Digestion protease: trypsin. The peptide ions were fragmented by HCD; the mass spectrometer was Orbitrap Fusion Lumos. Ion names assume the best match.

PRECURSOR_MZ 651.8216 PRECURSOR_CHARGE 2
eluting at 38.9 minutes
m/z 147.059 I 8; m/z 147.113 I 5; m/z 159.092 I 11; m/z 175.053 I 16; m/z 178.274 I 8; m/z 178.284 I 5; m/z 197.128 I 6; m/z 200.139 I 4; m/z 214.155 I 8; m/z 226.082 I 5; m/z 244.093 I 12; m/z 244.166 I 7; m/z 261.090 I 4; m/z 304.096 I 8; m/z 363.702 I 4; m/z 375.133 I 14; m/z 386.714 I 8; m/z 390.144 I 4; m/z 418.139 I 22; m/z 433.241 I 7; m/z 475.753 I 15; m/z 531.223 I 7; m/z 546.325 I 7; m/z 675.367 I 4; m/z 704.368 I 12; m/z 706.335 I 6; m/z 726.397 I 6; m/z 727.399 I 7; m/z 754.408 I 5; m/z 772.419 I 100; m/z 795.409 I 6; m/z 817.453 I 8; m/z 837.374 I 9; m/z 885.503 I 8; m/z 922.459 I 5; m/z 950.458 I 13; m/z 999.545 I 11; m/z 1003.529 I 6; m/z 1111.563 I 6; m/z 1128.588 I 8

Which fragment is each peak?
y1 +K: 147.113
y4 +NTA: 433.241
y5 +I: 546.325
y6 +E: 675.367
y7 +P: 772.419
y7²⁺: 386.714
y8 +L: 885.503
y9 +N: 999.545
y10 +E: 1128.588
b1 +[+43.0058]-M: 175.053
b2 +E: 304.096
b3 +N: 418.139
b4 +L: 531.223
y2-H2O: 200.139
y7-H2O: 754.408
y10-NH3: 1111.563
a1: 147.059
a3: 390.144
int EN-H2O: 226.082
int EN: 244.093

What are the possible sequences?
[+43.0058]-MENLPEINTAK (probable)

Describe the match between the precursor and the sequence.
From the calculated m/z, 651.8216, an error of +0.1 ppm follows.

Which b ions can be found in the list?
b1, b2, b3 and b4.

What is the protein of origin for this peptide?
Disks large-associated protein 5 (DLGAP5, Q15398, Homo sapiens), residues 290 to 300.